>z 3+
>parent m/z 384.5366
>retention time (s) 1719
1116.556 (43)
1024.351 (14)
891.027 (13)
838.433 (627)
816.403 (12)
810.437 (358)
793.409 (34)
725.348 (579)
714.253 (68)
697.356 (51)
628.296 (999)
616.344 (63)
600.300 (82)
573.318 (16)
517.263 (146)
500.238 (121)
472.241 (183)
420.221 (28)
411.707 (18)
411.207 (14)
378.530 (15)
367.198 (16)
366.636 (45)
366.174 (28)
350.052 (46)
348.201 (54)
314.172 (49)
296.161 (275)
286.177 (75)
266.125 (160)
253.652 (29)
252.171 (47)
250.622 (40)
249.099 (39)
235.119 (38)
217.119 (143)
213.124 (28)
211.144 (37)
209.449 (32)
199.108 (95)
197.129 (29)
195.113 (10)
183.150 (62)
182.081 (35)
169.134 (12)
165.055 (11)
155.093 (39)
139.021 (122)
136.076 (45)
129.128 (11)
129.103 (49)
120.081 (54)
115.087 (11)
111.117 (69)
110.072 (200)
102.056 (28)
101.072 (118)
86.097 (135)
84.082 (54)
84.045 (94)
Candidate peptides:
- HQPHQPLPPT (99%)
Monoisotopic mass: 1150.5883 Da; Precursor error: -0.3 ppm; Bonds covered: 6 of 9; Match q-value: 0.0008
Peaks accounted for: {"628.296": "b5", "838.433": "b7", "725.348": "b6", "810.437": "a7", "296.161": "y3-H2O", "110.072": "H immonium", "472.241": "a4", "266.125": "b2", "217.119": "y2", "86.097": "L/I immonium", "500.238": "b4", "101.072": "Q immonium", "199.108": "y2-H2O", "84.045": "Q-NH3 immonium", "600.300": "a5", "183.150": "internal PL-CO", "697.356": "a6", "314.172": "y3", "250.622": "b4^2", "249.099": "b2-NH3", "235.119": "internal PH", "211.144": "internal PL", "102.056": "y1-H2O", "573.318": "internal PHQPL", "378.530": "prec-H2O^3", "411.207": "b7-NH3^2", "195.113": "internal PP"}

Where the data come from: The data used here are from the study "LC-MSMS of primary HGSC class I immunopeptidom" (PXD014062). The biological material was derived from Homo sapiens. The sample: material: ovarian tumor tissue; clinical group: high-grade serous ovarian carcinoma; extract: MHC class I immunoprecipitated peptides (W6/32). The spectra come from peptides that were not subjected to protease digestion. Instrument: Q Exactive HF.